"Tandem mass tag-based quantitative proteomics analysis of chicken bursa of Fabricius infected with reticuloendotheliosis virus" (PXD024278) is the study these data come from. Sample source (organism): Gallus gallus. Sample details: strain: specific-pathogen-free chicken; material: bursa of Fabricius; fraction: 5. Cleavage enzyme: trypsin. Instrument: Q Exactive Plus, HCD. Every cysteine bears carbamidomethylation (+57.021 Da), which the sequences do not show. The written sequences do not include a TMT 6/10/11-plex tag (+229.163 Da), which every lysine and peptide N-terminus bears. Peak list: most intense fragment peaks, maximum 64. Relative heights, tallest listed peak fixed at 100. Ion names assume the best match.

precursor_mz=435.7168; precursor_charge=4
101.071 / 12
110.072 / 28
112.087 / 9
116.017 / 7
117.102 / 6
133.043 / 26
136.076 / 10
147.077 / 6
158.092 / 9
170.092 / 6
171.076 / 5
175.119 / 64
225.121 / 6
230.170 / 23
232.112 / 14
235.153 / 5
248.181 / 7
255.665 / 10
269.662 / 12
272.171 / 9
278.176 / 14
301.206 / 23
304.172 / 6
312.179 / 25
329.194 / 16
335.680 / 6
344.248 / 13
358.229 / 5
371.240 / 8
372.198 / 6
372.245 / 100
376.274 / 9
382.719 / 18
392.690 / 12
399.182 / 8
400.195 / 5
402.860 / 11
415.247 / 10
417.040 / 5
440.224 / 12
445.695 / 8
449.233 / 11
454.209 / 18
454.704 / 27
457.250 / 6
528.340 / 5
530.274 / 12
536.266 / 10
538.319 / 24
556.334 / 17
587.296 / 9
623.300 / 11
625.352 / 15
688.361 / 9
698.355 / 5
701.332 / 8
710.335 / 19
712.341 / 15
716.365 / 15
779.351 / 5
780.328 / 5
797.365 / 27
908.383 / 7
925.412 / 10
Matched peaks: [(101.071, "Imm-Q"), (110.072, "Imm-H"), (112.087, "Imm-R-NH3"), (133.043, "Imm-C(cam)"), (158.092, "y1-NH3"), (175.119, "y1"), (225.121, "y3²⁺"), (230.170, "tag ion"), (301.206, "b1"), (312.179, "y2"), (344.248, "a2"), (372.245, "b2"), (399.182, "y7²⁺"), (449.233, "y3"), (454.209, "y8-H2O²⁺"), (454.704, "y8-NH3²⁺"), (536.266, "y4"), (538.319, "b4-H2O"), (556.334, "b4"), (623.300, "y5"), (688.361, "a5"), (698.355, "b5-H2O"), (710.335, "y6"), (716.365, "b5"), (779.351, "y7-H2O"), (780.328, "y7-NH3"), (797.365, "y7"), (908.383, "y8-NH3"), (925.412, "y8")]
Suggested sequence: AAPSCVQSSSSHHR
Conf.: confident
Modified residues: only the fixed ones | Elemental formula: C67[13C]4H115N24[15N]O24S | Calculated monoisotopic mass: 1738.8372 Da | Backbone bonds with an ion: 12 of 13 | Stretches of unproven order: P3-S4